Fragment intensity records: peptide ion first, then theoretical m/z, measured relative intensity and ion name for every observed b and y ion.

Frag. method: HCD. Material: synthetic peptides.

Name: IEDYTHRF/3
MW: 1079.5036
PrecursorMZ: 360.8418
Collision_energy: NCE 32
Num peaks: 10
166.086 155 y(1)
230.127 168 y(3)++
280.651 211 y(4)++
322.187 419 y(2)
362.182 82 y(5)++
419.696 79 y(6)++
459.246 743 y(3)
560.294 999 y(4)
723.357 339 y(5)
838.384 162 y(6)

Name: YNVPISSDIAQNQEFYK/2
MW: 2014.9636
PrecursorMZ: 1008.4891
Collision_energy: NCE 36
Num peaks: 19
147.113 55 y(1)
278.114 999 b(2)
310.176 88 y(2)
377.182 58 b(3)
457.245 91 y(3)
586.287 64 y(4)
674.351 3 b(6)
714.346 52 y(5)
820.402 7 y(14)++
828.389 118 y(6)
956.447 61 y(7)
1027.484 127 y(8)
1140.568 50 y(9)
1255.595 22 y(10)
1342.627 27 y(11)
1429.659 66 y(12)
1430.691 65 b(13)
1542.743 10 y(13)
1639.796 23 y(14)

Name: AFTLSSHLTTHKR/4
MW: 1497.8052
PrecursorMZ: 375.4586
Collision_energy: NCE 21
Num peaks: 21
175.119 49 y(1)
219.113 110 b(2)
220.640 8 y(3)++
298.175 10 y(7)+++
303.214 13 y(2)
320.160 7 b(3)
321.688 11 y(5)++
327.186 12 y(8)+++
356.197 59 y(9)+++
378.230 28 y(6)++
393.891 118 y(10)+++
427.574 339 y(11)+++
446.759 85 y(7)++
476.597 72 y(12)+++
490.275 82 y(8)++
533.791 999 y(9)++
541.320 26 y(4)
590.333 259 y(10)++
640.857 84 y(11)++
642.368 59 y(5)
755.452 39 y(6)

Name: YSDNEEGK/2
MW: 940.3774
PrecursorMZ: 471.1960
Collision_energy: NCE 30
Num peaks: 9
147.113 73 y(1)
204.134 235 y(2)
251.103 119 b(2)
333.177 147 y(3)
366.130 8 b(3)
462.219 87 y(4)
576.262 214 y(5)
691.289 486 y(6)
778.321 999 y(7)

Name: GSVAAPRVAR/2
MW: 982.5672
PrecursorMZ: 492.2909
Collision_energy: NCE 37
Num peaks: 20
145.061 195 b(2)
175.119 999 y(1)
244.129 758 b(3)
246.156 110 y(2)
299.693 276 y(5)++
315.166 466 b(4)
335.211 216 y(6)++
345.224 160 y(3)
370.730 261 y(7)++
386.203 45 b(5)
420.264 245 y(8)++
463.780 166 y(9)++
501.326 11 y(4)
598.378 322 y(5)
639.357 102 b(7)
669.415 165 y(6)
738.426 87 b(8)
740.453 247 y(7)
809.463 262 b(9)
839.521 28 y(8)